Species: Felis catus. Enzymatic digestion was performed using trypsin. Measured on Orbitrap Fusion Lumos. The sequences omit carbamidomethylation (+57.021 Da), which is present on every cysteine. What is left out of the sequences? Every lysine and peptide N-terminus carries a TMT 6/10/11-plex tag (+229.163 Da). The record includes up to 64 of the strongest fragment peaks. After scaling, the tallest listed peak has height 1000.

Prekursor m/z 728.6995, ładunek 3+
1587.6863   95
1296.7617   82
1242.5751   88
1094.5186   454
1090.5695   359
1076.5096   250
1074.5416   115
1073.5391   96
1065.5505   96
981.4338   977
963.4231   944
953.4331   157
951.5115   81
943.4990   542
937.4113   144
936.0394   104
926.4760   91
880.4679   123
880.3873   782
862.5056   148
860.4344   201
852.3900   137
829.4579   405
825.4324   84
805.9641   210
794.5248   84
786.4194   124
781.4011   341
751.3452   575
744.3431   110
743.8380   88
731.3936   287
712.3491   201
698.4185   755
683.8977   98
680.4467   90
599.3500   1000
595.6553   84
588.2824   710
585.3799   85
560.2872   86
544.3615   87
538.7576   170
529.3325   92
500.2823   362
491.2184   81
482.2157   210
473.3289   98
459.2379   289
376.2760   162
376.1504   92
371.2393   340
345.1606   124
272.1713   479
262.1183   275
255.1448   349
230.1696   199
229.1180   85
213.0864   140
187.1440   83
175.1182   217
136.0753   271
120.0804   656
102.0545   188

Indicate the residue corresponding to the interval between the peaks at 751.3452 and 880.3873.
A difference of 129.0421 is observed; it matches glutamate (E), residue mass 129.0426.

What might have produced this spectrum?
* NDEYETLFNMVVEVPR: 99%

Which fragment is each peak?
175.1182,y1
272.1713,y2
371.2393,y3
500.2823,y4
599.3500,y5
698.4185,y6
829.4579,y7
943.4990,y8
1090.5695,y9
459.2379,b2
588.2824,b3
751.3452,b4
880.3873,b5
981.4338,b6
1094.5186,b7
255.1448,y2-NH3
926.4760,y8-NH3
1073.5391,y9-NH3
963.4231,b6-H2O
1076.5096,b7-H2O
560.2872,a3
852.3900,a5
953.4331,a6
229.1180,int(VE)
262.1183,int(FN)
345.1606,int(NMV)
102.0545,Imm-E
120.0804,Imm-F
136.0753,Imm-Y
230.1696,tag ion
1074.5416,y9-NH3 isotope

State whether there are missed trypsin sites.
The peptide contains none.

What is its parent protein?
inorganic diphosphatase (PPA2, A0ABI7ZF46), residues 91 to 106.

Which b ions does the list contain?
b2, b3, b4, b5, b6 and b7.

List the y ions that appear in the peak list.
y1, y2, y3, y4, y5, y6, y7, y8 and y9.